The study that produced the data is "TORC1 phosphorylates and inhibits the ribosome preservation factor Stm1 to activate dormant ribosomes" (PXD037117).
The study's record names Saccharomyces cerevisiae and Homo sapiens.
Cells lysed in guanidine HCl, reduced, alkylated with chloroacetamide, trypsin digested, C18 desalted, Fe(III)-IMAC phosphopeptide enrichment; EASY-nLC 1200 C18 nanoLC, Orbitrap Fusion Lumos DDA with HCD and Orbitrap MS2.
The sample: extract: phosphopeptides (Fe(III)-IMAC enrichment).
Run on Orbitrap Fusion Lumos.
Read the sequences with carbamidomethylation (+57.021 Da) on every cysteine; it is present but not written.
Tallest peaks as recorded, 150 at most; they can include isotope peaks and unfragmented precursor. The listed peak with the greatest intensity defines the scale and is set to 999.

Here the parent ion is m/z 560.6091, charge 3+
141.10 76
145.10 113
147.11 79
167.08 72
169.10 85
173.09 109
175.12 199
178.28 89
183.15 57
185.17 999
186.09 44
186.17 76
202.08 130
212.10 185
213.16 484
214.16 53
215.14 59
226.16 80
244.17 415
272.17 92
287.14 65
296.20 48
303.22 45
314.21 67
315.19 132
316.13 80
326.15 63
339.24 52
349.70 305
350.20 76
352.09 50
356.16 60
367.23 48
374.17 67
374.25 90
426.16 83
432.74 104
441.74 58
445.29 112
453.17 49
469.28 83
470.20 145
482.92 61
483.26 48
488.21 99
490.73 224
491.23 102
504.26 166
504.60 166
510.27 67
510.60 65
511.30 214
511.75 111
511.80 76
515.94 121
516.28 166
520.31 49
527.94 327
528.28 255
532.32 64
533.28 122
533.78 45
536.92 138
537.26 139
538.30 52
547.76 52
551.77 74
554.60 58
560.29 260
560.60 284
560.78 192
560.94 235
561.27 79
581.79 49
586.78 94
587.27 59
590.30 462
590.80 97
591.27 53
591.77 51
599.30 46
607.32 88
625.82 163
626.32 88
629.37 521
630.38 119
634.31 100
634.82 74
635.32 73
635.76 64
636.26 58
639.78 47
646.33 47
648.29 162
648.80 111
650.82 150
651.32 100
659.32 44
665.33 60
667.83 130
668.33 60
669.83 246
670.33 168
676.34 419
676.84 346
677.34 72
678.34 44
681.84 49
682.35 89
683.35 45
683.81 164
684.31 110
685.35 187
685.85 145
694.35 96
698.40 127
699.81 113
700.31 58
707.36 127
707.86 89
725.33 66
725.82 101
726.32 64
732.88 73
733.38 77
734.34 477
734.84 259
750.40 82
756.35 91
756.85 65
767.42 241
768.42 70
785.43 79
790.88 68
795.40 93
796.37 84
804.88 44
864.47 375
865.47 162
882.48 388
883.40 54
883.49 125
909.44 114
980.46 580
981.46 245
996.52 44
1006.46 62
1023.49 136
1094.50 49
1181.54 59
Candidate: VLTANSNPSS[Phospho]PSAAKR, 99%
Mods: phosphorylation on S10
Formula: C66H115N22O27P
Bond coverage: 15 of 15
Measured neutral mass: 1678.805 Da
Residues the ladder does not order: none
Assignments: a2+ (185.17), y9+ (980.46), y6+ (629.37), b2+ (213.16), y14++ (734.34), y9-H3PO4+ (882.48), y7-H3PO4++ (349.70), precursor+++ (560.60), y14++ M+1 (734.84), y9+ M+1 (981.46), precursor+++ M+1 (560.94), y9++ (490.73), y1+ (175.12), y14-H3PO4++ (685.35), internal-NP (212.10), y13++ (683.81), y12++ (648.29), y14-H3PO4++ M+1 (685.85), y6++ (315.19), internal-NS (202.08), y7-H3PO4+ (698.40), y9-H3PO4+ M+1 (883.49), y6+ M+1 (630.38), internal-TA-CO (145.10), y4+ (445.29), y12++ M+1 (648.80), y13++ M+1 (684.31), internal-TA (173.09), y9++ M+1 (491.23), y14-NH3++ (725.82), y3+ (374.25), b7-H2O+ (682.35), y7+ (796.37), internal-NSN (316.13), y8-H3PO4+ (785.43), precursor+++ M+2 (561.27), y7-H3PO4++ M+1 (350.20), a2+ M+1 (186.17), y15++ (790.88), internal-TANS (374.17), b3+ (314.21), y14-H2O++ (725.33), internal-TAN (287.14), y5+ (532.32), y14-NH3++ M+1 (726.32), internal-LT (215.14), y11+ (1181.54), precursor-H2O+++ (554.60), y9-H3PO4++ (441.74), y8+ (883.40), b2+ M+1 (214.16), y11++ (591.27), y10++ (547.76), y11++ M+1 (591.77), internal-PSS[Phospho] (352.09), y10+ (1094.50), b4-H2O+ (367.23), b3-H2O+ (296.20), y12-NH3++ (639.78), y12-H3PO4++ (599.30), y2+ (303.22), b7-H2O+ M+1 (683.35), y10-H3PO4+ (996.52), internal-AN (186.09)